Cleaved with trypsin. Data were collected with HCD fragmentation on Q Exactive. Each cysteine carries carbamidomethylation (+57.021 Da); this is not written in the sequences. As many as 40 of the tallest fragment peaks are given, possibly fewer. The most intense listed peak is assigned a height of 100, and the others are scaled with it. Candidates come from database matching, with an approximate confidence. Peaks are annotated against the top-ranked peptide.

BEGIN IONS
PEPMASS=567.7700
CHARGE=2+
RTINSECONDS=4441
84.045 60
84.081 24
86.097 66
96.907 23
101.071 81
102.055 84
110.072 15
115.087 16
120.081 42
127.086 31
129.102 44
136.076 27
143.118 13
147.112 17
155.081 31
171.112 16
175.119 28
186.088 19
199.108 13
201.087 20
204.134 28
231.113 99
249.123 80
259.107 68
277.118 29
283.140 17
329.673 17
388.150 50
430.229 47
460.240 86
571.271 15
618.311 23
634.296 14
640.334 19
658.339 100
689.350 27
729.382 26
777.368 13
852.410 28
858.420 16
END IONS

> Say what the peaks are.
ion	m/z
y1 +K	147.11
y4 +PSE	460.24
y6 +PT	658.34
y6++	329.67
y7 +A	729.38
y8 +E	858.42
b2 +EF	277.12
y1-H2O	129.10
y6-H2O	640.33
b2-H2O	259.11
b3-H2O	388.15
a1	102.06
a2	249.12
int(PT-CO)	171.11
int(PT)	199.11
int(EA)	201.09
imm E-H2O	84.05
imm K-NH3	84.08
imm F	120.08

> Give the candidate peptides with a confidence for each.
EFEAPTPSEK, probability 0.99

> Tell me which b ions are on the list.
b2.